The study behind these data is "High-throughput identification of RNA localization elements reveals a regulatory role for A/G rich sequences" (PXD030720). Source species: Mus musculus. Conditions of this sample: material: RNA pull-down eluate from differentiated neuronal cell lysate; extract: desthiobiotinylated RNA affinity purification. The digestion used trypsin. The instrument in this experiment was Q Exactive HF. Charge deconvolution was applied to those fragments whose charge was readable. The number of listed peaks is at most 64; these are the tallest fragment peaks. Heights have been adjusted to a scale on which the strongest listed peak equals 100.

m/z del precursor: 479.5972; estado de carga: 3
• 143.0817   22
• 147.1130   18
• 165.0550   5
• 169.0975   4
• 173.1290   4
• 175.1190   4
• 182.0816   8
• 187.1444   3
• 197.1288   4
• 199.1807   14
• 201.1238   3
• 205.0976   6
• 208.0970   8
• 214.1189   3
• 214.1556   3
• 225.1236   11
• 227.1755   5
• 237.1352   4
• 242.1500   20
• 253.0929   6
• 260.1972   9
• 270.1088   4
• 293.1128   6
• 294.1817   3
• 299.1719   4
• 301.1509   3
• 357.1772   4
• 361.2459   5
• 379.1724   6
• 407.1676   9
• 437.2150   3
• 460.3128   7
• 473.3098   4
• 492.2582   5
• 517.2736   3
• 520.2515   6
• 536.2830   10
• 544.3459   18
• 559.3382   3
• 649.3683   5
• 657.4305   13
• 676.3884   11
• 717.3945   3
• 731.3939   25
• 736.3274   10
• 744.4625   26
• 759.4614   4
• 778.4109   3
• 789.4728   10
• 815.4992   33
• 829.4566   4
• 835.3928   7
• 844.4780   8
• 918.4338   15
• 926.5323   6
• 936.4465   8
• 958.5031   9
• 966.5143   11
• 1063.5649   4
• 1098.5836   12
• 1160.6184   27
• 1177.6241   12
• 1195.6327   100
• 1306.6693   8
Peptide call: LQPGDHLTDVTLK
Match confidence: very high
Other candidates: none in contention
Mods: none
Chemical formula: C63H105N17O21
Precursor error: +1.9 ppm
Cleavages seen: 9 of 12
Source protein: Lysine--tRNA ligase (Kars1, Q99MN1)
Location: 113-125
Precursor neutral mass: 1435.770 Da
Specificity: one end was not made by the enzyme
Stretches of unproven order: L1-Q2, G4-D5, T8-D9
Ions assigned: 147.1130 is y1, 214.1556 is a2, 225.1236 is b2-NH3, 242.1500 is b2, 260.1972 is y2, 270.1088 is int PGD, 361.2459 is y3, 407.1676 is int PGDH, 460.3128 is y4, 520.2515 is int PGDHL, 676.3884 is y6, 789.4728 is y7, 926.5323 is y8, 1098.5836 is y10, 1177.6241 is y11-H2O, 1195.6327 is y11, 1306.6693 is y12-NH3